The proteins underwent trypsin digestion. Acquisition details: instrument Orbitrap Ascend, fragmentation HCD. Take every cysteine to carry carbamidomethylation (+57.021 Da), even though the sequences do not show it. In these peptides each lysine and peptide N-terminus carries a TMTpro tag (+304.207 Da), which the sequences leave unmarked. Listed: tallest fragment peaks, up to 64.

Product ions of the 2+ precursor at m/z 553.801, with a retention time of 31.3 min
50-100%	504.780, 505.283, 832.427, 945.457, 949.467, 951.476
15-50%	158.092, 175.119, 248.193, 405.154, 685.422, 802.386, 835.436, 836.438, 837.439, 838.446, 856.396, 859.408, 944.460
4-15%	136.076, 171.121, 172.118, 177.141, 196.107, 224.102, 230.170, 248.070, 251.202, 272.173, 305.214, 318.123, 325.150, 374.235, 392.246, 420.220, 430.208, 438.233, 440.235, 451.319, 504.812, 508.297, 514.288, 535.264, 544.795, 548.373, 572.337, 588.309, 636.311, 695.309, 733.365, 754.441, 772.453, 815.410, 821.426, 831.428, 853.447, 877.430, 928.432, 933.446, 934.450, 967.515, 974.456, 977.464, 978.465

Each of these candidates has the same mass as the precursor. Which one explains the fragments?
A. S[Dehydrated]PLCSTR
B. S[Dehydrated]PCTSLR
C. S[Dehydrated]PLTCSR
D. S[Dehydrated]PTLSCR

(D)

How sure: 85%
Peaks accounted for:
ion	m/z
y1	175.119
y1-NH3	158.092
y3-NH3	405.154
b4	685.422
b3	572.337
b5	772.453
y2-NH3	318.123
y6	733.365
precursor-H2O 2+	544.795
y5	636.311
intact tag	305.214
y4	535.264
b1	374.235
b5-H2O	754.441